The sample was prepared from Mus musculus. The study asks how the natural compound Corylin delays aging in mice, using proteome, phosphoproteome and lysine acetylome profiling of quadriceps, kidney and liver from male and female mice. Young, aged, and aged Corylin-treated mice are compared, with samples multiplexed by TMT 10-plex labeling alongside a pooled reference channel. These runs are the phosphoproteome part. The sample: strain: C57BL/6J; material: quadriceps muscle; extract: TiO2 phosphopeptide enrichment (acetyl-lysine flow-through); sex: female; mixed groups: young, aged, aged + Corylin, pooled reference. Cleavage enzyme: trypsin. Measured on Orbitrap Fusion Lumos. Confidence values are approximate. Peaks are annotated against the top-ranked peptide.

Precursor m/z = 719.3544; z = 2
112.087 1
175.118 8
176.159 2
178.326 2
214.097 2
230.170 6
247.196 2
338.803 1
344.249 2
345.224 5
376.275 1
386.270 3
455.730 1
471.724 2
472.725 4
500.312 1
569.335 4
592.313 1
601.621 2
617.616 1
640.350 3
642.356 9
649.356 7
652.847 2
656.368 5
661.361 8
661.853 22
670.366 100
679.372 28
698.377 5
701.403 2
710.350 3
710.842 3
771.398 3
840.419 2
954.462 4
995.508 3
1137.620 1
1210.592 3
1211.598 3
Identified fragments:
Imm-R-NH3: 112.087
y1: 175.118
intact tag: 230.170
y3: 345.224
b1: 386.270
b2: 500.312
b3-H3PO4: 569.335
y6: 642.356
p-H3PO4^2: 670.366
b4-H3PO4: 698.377
p-H2O^2: 710.350
p-NH3^2: 710.842
y7: 771.398
y8-H3PO4: 840.419
y9-H3PO4: 954.462
b7-H3PO4: 995.508
Possible identities:
1) [TMT6plex]-RNS[Phospho]EPAEGLR (confidence 99%)
Mods: a TMT 6/10/11-plex tag on the N-terminus and phosphorylation on S3 | Calculated monoisotopic mass: 1436.6976 Da | Protein match: Death domain-associated protein 6 (Daxx, O35613) | Protein's organism: Mus musculus | Neutral mass: 1436.694 Da